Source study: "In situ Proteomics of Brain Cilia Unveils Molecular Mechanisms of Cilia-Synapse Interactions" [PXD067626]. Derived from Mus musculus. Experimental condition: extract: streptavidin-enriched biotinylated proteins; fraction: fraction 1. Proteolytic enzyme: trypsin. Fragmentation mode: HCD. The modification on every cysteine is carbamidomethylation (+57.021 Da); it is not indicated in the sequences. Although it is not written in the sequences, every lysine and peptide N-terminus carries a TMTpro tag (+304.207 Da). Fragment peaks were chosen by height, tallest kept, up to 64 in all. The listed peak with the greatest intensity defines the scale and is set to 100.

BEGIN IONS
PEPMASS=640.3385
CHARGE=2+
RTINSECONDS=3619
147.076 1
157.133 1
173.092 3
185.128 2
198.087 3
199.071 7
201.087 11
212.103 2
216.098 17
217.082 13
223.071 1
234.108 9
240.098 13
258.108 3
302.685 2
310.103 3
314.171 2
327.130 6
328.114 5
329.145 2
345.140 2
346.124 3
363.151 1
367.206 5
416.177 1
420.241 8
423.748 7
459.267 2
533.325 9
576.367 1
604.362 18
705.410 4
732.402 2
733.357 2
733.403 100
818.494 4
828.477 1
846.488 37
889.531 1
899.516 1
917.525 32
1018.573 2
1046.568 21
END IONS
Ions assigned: 157.133 internal LA-CO | 173.092 internal AE-CO | 185.128 internal LA | 201.087 internal AE | 216.098 y2-H2O | 217.082 y2-NH3 | 234.108 y2 | 240.098 internal EQ-H2O | 258.108 internal EQ | 314.171 internal LAE | 329.145 internal AEQ | 345.140 y3-H2O | 346.124 y3-NH3 | 363.151 y3 | 416.177 y4-H2O | 420.241 b1 | 533.325 b2 | 576.367 a3 | 604.362 b3 | 705.410 a4 | 733.403 b4 | 818.494 a5 | 828.477 b5-H2O | 846.488 b5 | 889.531 a6 | 899.516 b6-H2O | 917.525 b6 | 1018.573 a7 | 1046.568 b7
Top candidate: DLAELAEQS
Reliability: 0.99
Modified residues: only the fixed ones
Elemental formula: C48[13C]7H91N11[15N]2O21
Precursor mass error: -0.3 ppm
Share of listed intensity explained: 87%
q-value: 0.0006
Protein's organism: Mus musculus
Order not fixed by the main ion series: Q8-S9